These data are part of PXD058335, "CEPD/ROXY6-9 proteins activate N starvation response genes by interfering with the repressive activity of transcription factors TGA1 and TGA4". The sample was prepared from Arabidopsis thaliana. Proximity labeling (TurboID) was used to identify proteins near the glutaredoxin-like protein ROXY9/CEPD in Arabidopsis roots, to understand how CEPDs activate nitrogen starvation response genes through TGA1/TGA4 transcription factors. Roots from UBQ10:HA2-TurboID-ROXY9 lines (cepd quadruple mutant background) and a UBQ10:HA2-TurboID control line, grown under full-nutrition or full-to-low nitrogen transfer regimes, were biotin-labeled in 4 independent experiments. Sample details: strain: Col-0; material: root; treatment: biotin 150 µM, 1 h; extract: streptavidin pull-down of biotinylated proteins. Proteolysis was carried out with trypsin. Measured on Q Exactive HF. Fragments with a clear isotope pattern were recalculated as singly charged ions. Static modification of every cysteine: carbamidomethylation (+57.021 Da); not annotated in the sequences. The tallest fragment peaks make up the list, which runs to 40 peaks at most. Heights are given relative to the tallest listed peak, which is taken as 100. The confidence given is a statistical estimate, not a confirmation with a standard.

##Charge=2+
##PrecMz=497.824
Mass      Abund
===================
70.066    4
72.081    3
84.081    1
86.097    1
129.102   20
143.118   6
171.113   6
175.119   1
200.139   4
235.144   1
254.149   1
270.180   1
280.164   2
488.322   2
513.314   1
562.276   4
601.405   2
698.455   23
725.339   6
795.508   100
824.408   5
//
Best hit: AKPPIIVTR
Estimated confidence: very high, 99%
Chemical formula: C46H83N13O11 | Theoretical neutral mass: 993.6335 Da | Cleavages seen: 5 of 8 | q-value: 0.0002 | Protein: AT-hook motif nuclear-localized protein 27 (AHL27, Q9S7C9) | Position in protein: 99-107 | Precursor neutral mass: 993.633 Da
Peak identities: {"70.066": "P immonium", "72.081": "V immonium", "84.081": "K-NH3 immonium", "86.097": "L/I immonium", "175.119": "y1", "200.139": "b2", "280.164": "b3-NH3", "488.322": "y4", "601.405": "y5", "698.455": "y6", "795.508": "y7"}